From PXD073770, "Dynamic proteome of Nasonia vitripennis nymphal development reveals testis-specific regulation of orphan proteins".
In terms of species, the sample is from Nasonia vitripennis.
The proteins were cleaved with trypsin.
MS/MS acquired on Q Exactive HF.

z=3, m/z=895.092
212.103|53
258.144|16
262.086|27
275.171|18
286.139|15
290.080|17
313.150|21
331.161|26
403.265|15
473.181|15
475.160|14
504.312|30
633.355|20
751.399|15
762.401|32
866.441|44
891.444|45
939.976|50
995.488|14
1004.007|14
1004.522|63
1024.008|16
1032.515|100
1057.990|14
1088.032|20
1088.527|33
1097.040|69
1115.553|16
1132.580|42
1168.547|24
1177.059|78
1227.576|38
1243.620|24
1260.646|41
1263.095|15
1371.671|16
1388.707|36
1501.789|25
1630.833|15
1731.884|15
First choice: ASATC[+57.0215]EGQFTELQQQLEEETKQK
Confidence in the match: 99%
Lower-ranked matches: none found
Monoisotopic mass: 2682.2443 Da; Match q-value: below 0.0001
Matched peaks:
275.171,y2
403.265,y3
504.312,y4
633.355,y5
762.401,y6
891.444,y7
1004.522,y8
1132.580,y9
1260.646,y10
1388.707,y11
1501.789,y12
751.399,y12^2
1630.833,y13
1731.884,y14
866.441,y14^2
939.976,y15^2
1004.007,y16^2
1032.515,y17^2
1097.040,y18^2
1177.059,y19^2
1227.576,y20^2
1263.095,y21^2
331.161,b4
258.144,y2-NH3
1115.553,y9-NH3
1243.620,y10-NH3
1371.671,y11-NH3
995.488,y16-NH3^2
1024.008,y17-NH3^2
1088.032,y18-H2O^2
1088.527,y18-NH3^2
1168.547,y19-NH3^2
212.103,b3-H2O
313.150,b4-H2O
473.181,b5-H2O
262.086,internal-TC[+57.0215]
290.080,internal-C[+57.0215]E
475.160,internal-C[+57.0215]EGQ